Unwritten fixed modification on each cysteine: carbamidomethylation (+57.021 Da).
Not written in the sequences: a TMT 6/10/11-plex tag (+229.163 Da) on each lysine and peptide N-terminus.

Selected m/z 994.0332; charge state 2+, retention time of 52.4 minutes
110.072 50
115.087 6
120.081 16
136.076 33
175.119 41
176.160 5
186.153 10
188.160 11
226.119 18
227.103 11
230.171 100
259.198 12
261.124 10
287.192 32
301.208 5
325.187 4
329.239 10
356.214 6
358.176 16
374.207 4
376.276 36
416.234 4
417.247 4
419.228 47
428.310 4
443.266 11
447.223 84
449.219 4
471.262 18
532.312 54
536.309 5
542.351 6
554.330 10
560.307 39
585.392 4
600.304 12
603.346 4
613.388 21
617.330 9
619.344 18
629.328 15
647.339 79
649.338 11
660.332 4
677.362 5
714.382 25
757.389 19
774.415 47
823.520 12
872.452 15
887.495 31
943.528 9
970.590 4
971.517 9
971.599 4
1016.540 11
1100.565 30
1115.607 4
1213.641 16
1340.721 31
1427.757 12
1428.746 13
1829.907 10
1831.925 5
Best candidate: GCISPQVELPPYLER (99%)
Mods: only the fixed ones
Molecular formula: C86[13C]4H144N21[15N]O26S
Mass error: +3.6 ppm
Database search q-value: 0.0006
From protein: WD and tetratricopeptide repeats protein 1 (Wdtc1, Q80ZK9)
Protein positions: 349-363
Taxon: Mus musculus
Observed mass: 1986.052 Da
Order not shown by the fragments: P5-Q6, P11-Y12, L13-E14
Annotation:
  136.076 Y immonium
  175.119 y1
  226.119 int(PQ)
  230.171 tag ion
  259.198 a1
  261.124 int(PY)
  287.192 b1
  325.187 int(PQV)
  358.176 int(PPY)
  374.207 int(PYL)
  417.247 y3
  419.228 a2
  447.223 b2
  471.262 int(LPPY)
  532.312 a3
  560.307 b3
  600.304 int(PPYLE)
  619.344 a4
  629.328 b4-H2O
  647.339 b4
  660.332 y5-NH3
  677.362 y5
  714.382 y12²⁺
  757.389 y6-NH3
  774.415 y6
  872.452 b6
  887.495 y7
  943.528 a7
  971.517 b7
  1016.540 y8
  1100.565 b8
  1115.607 y9
  1213.641 b9
  1340.721 y11
  1427.757 y12

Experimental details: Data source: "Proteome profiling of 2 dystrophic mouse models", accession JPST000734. The biological source of the sample is Mus musculus. The sample: strain: C57BL/6 background; material: tibialis anterior muscle; health: mixed: healthy and Duchenne muscular dystrophy models; time: 80 weeks of age; multiplexed genotypes: wild type, mdx, mdx52 (3 mice each); fraction: IEF fraction 56. Digestion was done with trypsin. Spectra were recorded on Q Exactive using HCD fragmentation.